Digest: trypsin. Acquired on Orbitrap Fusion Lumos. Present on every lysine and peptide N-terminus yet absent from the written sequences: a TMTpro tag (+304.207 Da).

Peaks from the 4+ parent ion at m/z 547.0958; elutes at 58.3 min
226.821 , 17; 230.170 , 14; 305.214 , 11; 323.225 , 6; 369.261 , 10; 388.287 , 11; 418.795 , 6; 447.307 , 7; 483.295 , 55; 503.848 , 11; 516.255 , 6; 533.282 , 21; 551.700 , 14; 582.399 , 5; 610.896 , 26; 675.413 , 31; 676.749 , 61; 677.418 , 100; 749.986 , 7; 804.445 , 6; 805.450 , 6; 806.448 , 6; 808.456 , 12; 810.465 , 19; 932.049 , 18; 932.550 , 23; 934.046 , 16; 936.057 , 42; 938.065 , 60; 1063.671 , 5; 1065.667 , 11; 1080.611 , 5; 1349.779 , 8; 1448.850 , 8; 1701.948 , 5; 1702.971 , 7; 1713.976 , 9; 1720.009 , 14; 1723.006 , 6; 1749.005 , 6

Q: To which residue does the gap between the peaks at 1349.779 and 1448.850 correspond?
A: The spacing comes out at 99.071. That corresponds to valine (V), residue mass 99.068.

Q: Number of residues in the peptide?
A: Residues: 11.

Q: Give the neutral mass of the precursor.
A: Multiplying (m/z − 1.00728) by 4 gives a neutral mass of 2184.354 Da.

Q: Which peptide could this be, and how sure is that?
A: KVGLVDKPNFR
Confidence: 99%

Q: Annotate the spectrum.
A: whole tag at 305.214 | b1^2 at 369.261 | b2^2 at 418.795 | b3^2 at 447.307 | y5^2 at 483.295 | b4^2 at 503.848 | y4-NH3 at 516.255 | y4 at 533.282 | b7^3 at 551.700 | b6^2 at 610.896 | y6 at 1080.611 | y9 at 1349.779 | y10 at 1448.850

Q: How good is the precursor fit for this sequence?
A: By calculation the m/z is 547.0964, which means an error of -1.1 ppm.

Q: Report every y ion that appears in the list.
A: y4, y5, y6, y9 and y10.